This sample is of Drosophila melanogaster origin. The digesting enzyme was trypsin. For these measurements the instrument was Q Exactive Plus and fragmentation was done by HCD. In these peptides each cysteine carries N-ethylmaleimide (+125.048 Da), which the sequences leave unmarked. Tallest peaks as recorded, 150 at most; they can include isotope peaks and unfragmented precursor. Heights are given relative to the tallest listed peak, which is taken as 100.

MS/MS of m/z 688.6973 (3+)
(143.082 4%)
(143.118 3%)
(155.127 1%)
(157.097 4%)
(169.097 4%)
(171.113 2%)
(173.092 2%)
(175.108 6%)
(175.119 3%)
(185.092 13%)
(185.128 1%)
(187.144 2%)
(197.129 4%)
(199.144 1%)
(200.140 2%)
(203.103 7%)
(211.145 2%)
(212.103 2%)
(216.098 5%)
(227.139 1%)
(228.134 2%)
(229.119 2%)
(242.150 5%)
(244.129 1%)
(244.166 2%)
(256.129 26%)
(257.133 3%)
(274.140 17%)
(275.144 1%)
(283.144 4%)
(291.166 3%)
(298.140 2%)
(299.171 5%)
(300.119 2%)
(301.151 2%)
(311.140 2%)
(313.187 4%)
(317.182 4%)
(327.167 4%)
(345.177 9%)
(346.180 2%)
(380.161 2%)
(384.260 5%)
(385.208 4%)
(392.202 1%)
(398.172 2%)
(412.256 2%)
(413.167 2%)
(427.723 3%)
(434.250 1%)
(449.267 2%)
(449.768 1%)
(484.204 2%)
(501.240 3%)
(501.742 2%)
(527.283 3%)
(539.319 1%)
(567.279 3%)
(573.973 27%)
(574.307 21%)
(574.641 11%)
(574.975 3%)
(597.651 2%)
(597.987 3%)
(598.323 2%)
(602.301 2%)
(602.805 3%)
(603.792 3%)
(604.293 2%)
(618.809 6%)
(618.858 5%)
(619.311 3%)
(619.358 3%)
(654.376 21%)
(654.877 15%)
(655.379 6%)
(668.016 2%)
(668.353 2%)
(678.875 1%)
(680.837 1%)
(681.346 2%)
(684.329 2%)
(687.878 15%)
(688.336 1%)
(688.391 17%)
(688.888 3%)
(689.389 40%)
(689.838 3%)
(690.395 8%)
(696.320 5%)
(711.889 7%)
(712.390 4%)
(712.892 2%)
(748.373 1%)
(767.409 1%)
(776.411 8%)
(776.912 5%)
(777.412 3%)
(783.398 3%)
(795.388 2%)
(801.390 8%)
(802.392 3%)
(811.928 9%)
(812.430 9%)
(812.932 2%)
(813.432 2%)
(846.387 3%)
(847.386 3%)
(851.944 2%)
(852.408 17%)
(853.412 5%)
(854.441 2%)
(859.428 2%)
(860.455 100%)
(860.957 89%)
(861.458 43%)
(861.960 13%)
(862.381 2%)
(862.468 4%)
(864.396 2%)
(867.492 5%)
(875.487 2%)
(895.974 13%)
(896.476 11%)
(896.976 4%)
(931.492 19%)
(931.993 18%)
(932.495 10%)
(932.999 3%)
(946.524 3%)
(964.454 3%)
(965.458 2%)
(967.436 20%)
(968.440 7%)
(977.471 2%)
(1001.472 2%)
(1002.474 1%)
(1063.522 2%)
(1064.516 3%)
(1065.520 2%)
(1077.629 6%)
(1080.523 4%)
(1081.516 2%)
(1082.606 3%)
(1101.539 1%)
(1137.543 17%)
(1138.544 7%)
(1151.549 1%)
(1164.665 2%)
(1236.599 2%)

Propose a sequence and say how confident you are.
1) TTAAPAEDAPIEIPNRIER (prob. 0.99)

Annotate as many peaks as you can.
175.119: y1 +R, 449.267: y7^2, 618.858: y10^2 +PIE, 654.376: y11^2 +A, 711.889: y12^2 +D, 776.411: y13^2 +E, 811.928: y14^2 +A, 860.455: y15^2 +P, 895.974: y16^2 +A, 597.651: y16^3, 931.492: y17^2 +A, 203.103: b2 +TT, 274.140: b3 +A, 345.177: b4 +A, 767.409: y6-NH3, 851.944: y15-NH3^2, 185.092: b2-H2O, 256.129: b3-H2O, 327.167: b4-H2O, 175.108: a2, 317.182: a4, 143.082: AA internal, 169.097: AP internal, 173.092: TA internal, 211.145: PI internal, 212.103: PN internal, 244.129: TAA internal, 298.140: PAE internal, 413.167: PAED internal, 484.204: PAEDA internal, 257.133: b3-H2O+i, 275.144: b3+i, 346.180: b4+i, 449.768: y7^2+i, 597.987: y16^3+i, 598.323: y16^3+2i, 619.358: y10^2+i, 654.877: y11^2+i, 655.379: y11^2+2i, 712.390: y12^2+i, 712.892: y12^2+2i, 776.912: y13^2+i, 777.412: y13^2+2i, 812.430: y14^2+i, 812.932: y14^2+2i, 813.432: y14^2+3i, 860.957: y15^2+i, 861.458: y15^2+2i, 861.960: y15^2+3i, 896.476: y16^2+i, 896.976: y16^2+2i, 931.993: y17^2+i, 932.495: y17^2+2i, 932.999: y17^2+3i